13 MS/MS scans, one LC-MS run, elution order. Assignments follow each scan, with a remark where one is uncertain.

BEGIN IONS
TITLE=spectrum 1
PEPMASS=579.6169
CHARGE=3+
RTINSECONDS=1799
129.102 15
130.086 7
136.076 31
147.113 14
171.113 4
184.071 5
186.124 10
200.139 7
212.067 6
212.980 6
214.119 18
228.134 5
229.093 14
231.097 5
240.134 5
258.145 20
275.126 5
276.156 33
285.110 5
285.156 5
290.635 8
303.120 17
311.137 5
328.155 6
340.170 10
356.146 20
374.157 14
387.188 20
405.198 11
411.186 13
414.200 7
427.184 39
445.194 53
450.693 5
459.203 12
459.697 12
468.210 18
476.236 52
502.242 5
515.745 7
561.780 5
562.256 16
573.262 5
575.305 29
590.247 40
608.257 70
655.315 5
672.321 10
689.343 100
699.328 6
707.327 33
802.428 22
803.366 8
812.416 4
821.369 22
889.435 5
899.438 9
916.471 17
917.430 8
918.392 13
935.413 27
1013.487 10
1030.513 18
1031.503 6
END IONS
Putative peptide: (fo)-HHAAYVNNLNVAEEK, 0.85; else something else, 0.15
Source protein: Superoxide dismutase [Mn], mitochondrial (SOD2, P41976); Taxon: Bos taurus; Residues whose order the peaks leave open: H1-H2
Peak labels:
129.102 y1-H2O
130.086 y1-NH3
136.076 imm Y
147.113 y1
171.113 VA internal
186.124 VN-CO internal
200.139 NL-CO internal
214.119 VN internal
228.134 NL internal
229.093 NN internal
258.145 y2-H2O
275.126 a2
276.156 y2
285.110 b2-H2O
285.156 NVA internal
303.120 b2
356.146 b3-H2O
374.157 b3
387.188 y3-H2O
405.198 y3
411.186 b7^2+
414.200 NVAE internal
427.184 b4-H2O
445.194 b4
459.697 b8-NH3^2+
468.210 b8^2+
476.236 y4
515.745 b9-H2O^2+
573.262 b10-NH3^2+
575.305 y5
590.247 b5-H2O
608.257 b5
672.321 y6-NH3
689.343 y6
707.327 b6
802.428 y7
803.366 b7-H2O
821.369 b7
899.438 y8-NH3
916.471 y8
918.392 b8-NH3
935.413 b8
1013.487 y9-NH3
1030.513 y9

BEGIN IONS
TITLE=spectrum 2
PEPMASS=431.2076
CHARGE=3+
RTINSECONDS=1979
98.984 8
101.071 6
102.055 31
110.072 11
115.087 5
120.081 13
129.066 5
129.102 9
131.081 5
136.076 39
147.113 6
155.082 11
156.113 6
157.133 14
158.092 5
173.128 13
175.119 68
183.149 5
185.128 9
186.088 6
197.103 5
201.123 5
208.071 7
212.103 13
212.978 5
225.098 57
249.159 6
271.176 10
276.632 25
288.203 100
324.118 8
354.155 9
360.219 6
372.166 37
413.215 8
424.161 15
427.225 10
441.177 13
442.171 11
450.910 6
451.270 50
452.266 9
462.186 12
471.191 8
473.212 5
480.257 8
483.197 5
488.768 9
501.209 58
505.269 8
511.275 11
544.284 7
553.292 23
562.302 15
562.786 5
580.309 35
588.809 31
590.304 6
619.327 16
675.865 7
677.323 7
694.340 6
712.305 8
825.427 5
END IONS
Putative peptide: SHFEPNEYIR, 0.99
Source protein: Aconitate hydratase, mitochondrial (ACO2, P20004); Taxon: Bos taurus; Specificity: one end was not made by the enzyme; Residues whose order the peaks leave open: S1-H2, P5-N6
Peak labels:
102.055 imm E
110.072 imm H
120.081 imm F
136.076 imm Y
158.092 y1-NH3
175.119 y1
197.103 a2
212.103 PN internal
225.098 b2
271.176 y2-NH3
288.203 y2
354.155 b3-H2O
372.166 b3
451.270 y3
473.212 a4
483.197 b4-H2O
501.209 b4
562.302 y4-H2O
580.309 y4
677.323 y5-NH3
712.305 b6

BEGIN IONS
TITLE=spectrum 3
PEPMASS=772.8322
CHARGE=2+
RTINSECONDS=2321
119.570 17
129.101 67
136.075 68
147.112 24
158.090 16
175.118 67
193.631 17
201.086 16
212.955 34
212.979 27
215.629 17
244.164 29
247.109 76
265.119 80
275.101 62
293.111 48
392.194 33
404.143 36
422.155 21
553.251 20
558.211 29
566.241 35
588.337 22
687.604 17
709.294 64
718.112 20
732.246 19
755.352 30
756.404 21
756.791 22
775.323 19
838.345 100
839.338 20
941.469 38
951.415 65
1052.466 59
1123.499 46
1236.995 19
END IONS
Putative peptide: EYEATLEE(me)C(pam)C(pam)AK, 0.90
Source protein: Albumin (ALB, P02769); Taxon: Bos taurus; Residues whose order the peaks leave open: E1-Y2, C10-A11
Peak labels:
129.101 y1-H2O
136.075 imm Y
147.112 y1
201.086 EA internal
265.119 a2
275.101 b2-H2O
293.111 b2
392.194 y3
404.143 b3-H2O
422.155 b3
553.251 y9-H2O^2+
566.241 y4
709.294 y5
838.345 y6
951.415 y7
1052.466 y8
1123.499 y9

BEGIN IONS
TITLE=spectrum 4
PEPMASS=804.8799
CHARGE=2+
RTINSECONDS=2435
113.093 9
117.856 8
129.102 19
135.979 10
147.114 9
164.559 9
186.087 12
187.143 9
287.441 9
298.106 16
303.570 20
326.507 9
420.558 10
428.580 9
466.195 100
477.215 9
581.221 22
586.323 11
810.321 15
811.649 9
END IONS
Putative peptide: GQGSVALSVTQDPAC(triox)K, 0.40; else something else, 0.60
Peak labels:
129.102 y1-H2O
147.114 y1
186.087 b2
298.106 y2
466.195 y4
581.221 y5
810.321 y7

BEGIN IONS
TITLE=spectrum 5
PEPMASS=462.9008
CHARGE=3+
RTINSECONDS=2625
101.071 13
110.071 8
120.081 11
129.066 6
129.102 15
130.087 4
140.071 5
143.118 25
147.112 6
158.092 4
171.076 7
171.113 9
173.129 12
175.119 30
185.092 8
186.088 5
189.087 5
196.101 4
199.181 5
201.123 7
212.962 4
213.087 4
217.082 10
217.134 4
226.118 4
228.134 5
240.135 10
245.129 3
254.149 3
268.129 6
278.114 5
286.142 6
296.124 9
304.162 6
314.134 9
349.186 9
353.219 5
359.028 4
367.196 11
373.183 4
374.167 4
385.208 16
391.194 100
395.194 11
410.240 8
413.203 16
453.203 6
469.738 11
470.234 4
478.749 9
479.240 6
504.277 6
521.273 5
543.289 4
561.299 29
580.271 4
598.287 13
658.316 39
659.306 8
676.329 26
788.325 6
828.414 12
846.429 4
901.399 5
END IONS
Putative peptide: not identified

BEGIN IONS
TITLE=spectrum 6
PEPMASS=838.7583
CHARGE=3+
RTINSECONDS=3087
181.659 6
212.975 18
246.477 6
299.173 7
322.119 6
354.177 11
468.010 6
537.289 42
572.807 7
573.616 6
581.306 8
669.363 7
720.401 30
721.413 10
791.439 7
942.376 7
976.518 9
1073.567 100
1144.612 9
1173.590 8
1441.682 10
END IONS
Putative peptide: GVTDGDEVAKAQQAAPGGAAPTIFSR, 0.60; else something else, 0.40
Peak labels:
354.177 PGGAA internal
537.289 y11^2+
572.807 y12^2+
720.401 y6
791.439 y7
976.518 y10
1073.567 y11
1144.612 y12
1441.682 b15

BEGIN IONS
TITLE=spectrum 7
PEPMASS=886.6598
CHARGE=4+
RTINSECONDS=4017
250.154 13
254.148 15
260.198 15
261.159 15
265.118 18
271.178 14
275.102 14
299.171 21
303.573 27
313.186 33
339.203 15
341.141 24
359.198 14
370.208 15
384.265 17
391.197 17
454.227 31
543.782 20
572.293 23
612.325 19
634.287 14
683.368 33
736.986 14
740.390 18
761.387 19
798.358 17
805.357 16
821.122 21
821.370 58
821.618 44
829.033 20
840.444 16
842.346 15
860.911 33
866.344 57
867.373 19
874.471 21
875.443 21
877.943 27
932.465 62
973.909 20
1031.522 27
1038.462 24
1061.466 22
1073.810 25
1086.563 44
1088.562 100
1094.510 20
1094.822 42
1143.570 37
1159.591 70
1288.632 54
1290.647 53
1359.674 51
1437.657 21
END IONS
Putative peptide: LFPAGLDQTDMHGDSEYNIM(ox)FGPDIC(pam)GPGTKK via the M+2 peak, 0.30; else LFPAGLDQTDM(ox)HGDSEYNIMFGPDIC(pam)GPGTKK via the M+2 peak, 0.25; else something else, 0.45
Peak labels (top candidate):
261.159 b2
543.782 y10^2+
572.293 y11^2+
761.387 y7
874.471 y8
1038.462 y28^3+
1086.563 y10
1094.510 y30^3+
1143.570 y11
1290.647 y12

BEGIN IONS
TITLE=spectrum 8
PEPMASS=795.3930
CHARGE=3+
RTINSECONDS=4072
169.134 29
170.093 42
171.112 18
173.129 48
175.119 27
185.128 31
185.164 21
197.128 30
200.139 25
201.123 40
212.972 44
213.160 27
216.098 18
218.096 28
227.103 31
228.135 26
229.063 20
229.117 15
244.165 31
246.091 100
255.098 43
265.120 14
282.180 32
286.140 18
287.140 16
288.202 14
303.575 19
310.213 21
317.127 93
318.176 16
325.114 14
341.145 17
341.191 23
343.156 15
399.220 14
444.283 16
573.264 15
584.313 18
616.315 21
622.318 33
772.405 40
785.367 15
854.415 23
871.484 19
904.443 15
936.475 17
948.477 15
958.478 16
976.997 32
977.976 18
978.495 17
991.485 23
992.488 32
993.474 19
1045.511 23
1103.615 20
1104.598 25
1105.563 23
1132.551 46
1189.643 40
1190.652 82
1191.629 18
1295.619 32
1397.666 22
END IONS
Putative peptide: NMAIGIDLGTTYSC(pam)VGVFQHGK via the M+2 peak, 0.99
Residues whose order the peaks leave open: N1-M2, I6-T11, G16-V17, F18-Q19, H20-K22
Peak labels:
218.096 a2
229.063 b2-NH3
246.091 b2
286.140 GID internal
317.127 b3
341.191 y3
616.315 y5
772.405 y7
871.484 y8
948.477 y17^2+
976.997 y18^2+
1045.511 y9
1132.551 y10
1295.619 y11

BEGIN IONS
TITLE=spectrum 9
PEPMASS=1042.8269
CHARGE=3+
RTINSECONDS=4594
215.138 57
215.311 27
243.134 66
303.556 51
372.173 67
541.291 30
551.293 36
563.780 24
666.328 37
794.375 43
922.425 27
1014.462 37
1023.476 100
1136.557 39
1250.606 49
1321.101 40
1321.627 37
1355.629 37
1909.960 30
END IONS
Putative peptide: LEELDDFEEGSQ(deam)KELLNLTQQDYVNR, 0.50; else LEELDDFEEGSQKELLNLTQQDYVNR via the M+1 peak, 0.40; else something else, 0.10
Source protein: VPS35 endosomal protein-sorting factor-like (VPS35L, A0ABI0NJF3); Taxon: Bos taurus
Peak labels (top candidate):
215.138 a2
243.134 b2
372.173 b3
551.293 y4
666.328 y5
794.375 y6
922.425 y7
1023.476 y8
1136.557 y9
1250.606 y10
1321.627 y22^2+

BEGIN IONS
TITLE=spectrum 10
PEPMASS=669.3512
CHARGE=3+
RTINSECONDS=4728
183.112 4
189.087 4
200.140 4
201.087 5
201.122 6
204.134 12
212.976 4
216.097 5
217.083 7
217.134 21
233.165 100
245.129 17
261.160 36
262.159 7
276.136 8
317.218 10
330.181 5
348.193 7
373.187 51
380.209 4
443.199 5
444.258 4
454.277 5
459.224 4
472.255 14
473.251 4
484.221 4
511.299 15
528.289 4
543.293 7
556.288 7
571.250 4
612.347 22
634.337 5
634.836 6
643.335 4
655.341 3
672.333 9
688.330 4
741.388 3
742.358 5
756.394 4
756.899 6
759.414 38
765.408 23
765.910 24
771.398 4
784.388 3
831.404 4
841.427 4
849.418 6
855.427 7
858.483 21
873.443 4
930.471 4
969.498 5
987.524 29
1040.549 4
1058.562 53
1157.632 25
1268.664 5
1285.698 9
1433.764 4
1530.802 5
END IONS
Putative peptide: FLSQ(deam)PFQVAEVFTGHLGK, 0.80; else FLSQPFQ(deam)VAEVFTGHLGK, 0.15
Peak labels (top candidate):
183.112 LS-H2O internal
189.087 SQ(deam)-CO internal
201.087 AE internal
201.122 LS internal
204.134 y2
217.083 SQ(deam) internal
217.134 PF-CO internal
233.165 a2
245.129 PF internal
261.160 b2
276.136 FQ internal
317.218 y3
330.181 b3-H2O
348.193 b3
373.187 PFQ internal
380.209 y7^2+
454.277 y4
459.224 b4-H2O
472.255 PFQV internal
511.299 y5
543.293 PFQVA internal
612.347 y6
634.337 y12-H2O^2+
634.836 y12-NH3^2+
672.333 PFQVAE internal
756.899 y14-NH3^2+
759.414 y7
765.408 y14^2+
765.910 y14^2+ 13C
831.404 b7-H2O
849.418 b7
858.483 y8
873.443 y16^2+
930.471 b17^2+
987.524 y9
1040.549 y10-H2O
1058.562 y10
1157.632 y11
1268.664 y12-NH3
1285.698 y12

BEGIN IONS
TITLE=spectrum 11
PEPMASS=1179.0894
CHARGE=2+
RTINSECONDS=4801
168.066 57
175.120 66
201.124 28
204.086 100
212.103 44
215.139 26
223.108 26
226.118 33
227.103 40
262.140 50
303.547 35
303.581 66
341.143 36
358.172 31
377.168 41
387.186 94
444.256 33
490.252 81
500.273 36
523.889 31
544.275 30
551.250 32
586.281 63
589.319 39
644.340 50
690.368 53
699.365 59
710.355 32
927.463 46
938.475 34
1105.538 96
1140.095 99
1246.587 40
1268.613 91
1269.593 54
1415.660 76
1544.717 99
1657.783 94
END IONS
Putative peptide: AQTGLDILEFYGQTETVIDDK via the M+1 peak, 0.99
Source protein: medium-chain acyl-CoA ligase (ACSM2A, A7MBE6); Taxon: Bos taurus; Residues whose order the peaks leave open: A1-G4, L5-D6, G12-E15, D20-K21
Peak labels:
201.124 TV internal
262.140 y2
341.143 b4-NH3
358.172 b4
377.168 y3
387.186 TGLD internal
490.252 y4
544.275 y10-H2O^2+
586.281 b6
589.319 y5
690.368 y6
699.365 b7
1105.538 y10
1268.613 y11
1415.660 y12
1544.717 y13
1657.783 y14

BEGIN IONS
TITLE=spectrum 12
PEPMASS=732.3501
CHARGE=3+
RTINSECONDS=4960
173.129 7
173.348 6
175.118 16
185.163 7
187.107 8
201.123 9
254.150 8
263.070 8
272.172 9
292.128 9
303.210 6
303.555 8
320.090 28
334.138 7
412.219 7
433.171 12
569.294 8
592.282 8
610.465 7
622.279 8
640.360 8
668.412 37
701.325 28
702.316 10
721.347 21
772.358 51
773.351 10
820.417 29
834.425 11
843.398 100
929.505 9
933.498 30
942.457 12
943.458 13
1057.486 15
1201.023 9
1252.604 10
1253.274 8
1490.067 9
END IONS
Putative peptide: AGYSDKVVIGM(ox)DVAASEFYR via the M+1 peak, 0.40; else something else, 0.60
Peak labels:
175.118 y1
263.070 M(ox)D internal
292.128 b3
320.090 GM(ox)D internal
433.171 IGM(ox)D internal
622.279 b6
701.325 y5
721.347 b7
772.358 y6
820.417 b8
843.398 y7
933.498 b9
942.457 y8
943.458 y17-NH3^2+
1057.486 y9

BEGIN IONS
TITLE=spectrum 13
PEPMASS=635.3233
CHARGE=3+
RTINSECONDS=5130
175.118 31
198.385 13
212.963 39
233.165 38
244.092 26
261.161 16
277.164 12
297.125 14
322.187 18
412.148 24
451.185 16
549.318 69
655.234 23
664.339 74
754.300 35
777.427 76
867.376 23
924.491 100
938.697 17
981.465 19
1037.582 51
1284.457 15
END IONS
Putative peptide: DQEGQD(-h2o)VLLFIDNIFR, 0.45; else DQE(-h2o)GQDVLLFIDNIFR, 0.35; else D(-h2o)QEGQDVLLFIDNIFR, 0.05
Peak labels (top candidate):
175.118 y1
233.165 LF-CO internal
244.092 b2
261.161 LF internal
322.187 y2
412.148 b4-H2O
549.318 y4
655.234 b6
664.339 y5
754.300 b7
777.427 y6
867.376 b8
924.491 y7
1037.582 y8

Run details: The sample was prepared from Bos taurus. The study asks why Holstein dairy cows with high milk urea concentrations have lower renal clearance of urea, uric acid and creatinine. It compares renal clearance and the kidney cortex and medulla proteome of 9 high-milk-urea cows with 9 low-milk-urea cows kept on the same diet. Sample details: strain: German Holstein; material: kidney cortex and medulla; medium: total mixed ration, 15% crude protein. The peptides result from digestion with trypsin. The data come from Q Exactive HF.